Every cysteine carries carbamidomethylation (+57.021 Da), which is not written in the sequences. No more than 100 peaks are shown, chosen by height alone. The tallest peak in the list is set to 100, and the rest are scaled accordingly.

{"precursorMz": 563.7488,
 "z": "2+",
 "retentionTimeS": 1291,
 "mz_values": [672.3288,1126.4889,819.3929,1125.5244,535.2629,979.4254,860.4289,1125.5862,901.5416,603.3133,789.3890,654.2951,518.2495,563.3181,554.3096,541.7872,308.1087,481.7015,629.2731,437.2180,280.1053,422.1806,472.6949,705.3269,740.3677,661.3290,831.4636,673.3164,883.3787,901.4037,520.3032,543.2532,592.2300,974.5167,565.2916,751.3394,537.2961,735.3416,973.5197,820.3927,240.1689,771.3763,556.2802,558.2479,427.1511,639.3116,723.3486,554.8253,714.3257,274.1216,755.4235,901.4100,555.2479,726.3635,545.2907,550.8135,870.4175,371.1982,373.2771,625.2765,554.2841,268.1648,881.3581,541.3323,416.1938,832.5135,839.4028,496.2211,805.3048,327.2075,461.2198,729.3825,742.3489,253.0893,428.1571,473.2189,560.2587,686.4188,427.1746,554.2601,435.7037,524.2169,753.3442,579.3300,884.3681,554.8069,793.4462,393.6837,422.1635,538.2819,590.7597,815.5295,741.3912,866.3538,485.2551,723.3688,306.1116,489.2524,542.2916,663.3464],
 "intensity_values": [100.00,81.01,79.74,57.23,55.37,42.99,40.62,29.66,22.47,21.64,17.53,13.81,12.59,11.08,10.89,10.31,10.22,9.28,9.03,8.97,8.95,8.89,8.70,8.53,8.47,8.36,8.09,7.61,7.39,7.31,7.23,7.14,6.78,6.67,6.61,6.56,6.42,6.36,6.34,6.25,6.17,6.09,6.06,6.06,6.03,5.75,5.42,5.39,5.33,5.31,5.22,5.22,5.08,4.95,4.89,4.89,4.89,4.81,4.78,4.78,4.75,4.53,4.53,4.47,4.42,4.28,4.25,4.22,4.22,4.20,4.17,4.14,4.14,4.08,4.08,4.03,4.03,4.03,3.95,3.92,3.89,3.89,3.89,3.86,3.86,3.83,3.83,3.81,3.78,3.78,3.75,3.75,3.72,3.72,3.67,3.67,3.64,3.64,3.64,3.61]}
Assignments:
- y3 +CSR, 422.1806
- y4 +L, 535.2629
- y5 +H, 672.3288
- y6 +F, 819.3929
- y7 +C, 979.4254
- b2 +FC, 308.1087
- b4 +FH, 592.2300
- b5 +L, 705.3269
- y4-NH3, 518.2495
- y7-NH3²⁺, 481.7015
- a3, 427.1746
- precursor-NH3²⁺, 555.2479
- precursor, 1126.4889
- internal CFHL, 558.2479
- y6 13C, 820.3927
Putative peptide: FCFHLCSR - 95%
Modifications: only the fixed ones; Theoretical neutral mass: 1125.4848 Da; Precursor mass error: -1.6 ppm; Explained intensity: 41%; Protein match: ATP-dependent RNA helicase A (Dhx9, O70133); Location: 774-781; Precursor neutral mass: 1125.483 Da; Cleavage: one end was not made by the enzyme

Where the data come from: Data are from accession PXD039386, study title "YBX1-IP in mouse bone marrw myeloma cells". Origin (species): Mus musculus. The sample: material: bone marrow myeloma cells; treatment: immunoprecipitation with anti-YBX1 antibody; extract: YBX1 immunoprecipitate, in-gel trypsin digest. Proteins were digested with trypsin. Instrument used: Q Exactive HF. Fragmentation used: CID.